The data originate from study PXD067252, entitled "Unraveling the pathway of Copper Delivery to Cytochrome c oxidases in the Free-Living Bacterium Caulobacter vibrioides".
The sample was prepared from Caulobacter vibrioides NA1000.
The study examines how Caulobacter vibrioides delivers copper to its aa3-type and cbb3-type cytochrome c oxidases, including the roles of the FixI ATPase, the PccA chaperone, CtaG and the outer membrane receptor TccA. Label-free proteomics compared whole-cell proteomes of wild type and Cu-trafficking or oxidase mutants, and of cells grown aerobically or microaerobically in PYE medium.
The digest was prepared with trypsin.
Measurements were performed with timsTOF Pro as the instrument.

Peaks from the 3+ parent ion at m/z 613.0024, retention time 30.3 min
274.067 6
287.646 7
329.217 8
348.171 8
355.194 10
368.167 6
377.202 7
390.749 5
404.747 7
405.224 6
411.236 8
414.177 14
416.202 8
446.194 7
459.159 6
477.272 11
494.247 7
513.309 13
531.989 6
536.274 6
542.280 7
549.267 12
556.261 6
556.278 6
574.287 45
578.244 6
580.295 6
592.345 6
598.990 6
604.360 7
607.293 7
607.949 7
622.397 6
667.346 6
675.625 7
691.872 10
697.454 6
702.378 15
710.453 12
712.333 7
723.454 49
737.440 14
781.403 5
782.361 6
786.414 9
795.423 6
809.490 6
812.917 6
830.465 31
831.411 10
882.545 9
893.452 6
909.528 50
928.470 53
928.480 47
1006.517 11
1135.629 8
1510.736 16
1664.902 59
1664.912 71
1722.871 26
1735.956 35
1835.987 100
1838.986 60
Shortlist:
- TAALRPLWPEKPQSDK: 0.99
PTMs: none | Chemical formula: C83H133N23O24 | Monoisotopic mass: 1835.9894 Da | Backbone bonds with an ion: 8 of 15 | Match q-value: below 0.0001 | Organism: Caulobacter vibrioides | Observed mass: 1835.985 Da | Residues whose order the peaks leave open: A3-R5, P6-L7, P12-K16
Ions assigned: 287.646 [y5++] | 513.309 [b5] | 549.267 [y9-NH3++] | 556.278 [y5-H2O] | 574.287 [y5] | 592.345 [b6-H2O] | 667.346 [internal PEKPQS] | 702.378 [y6] | 723.454 [b7] | 831.411 [y7] | 909.528 [b8] | 928.470 [y8] | 1135.629 [b10] | 1664.912 [y14] | 1735.956 [y15]
Likely interfering peptide: IVIEHLDADPEKVTEK [z=3] - 377.202 [y3] | 830.465 [y7] | 1006.517 [b9] | 1510.736 [y13]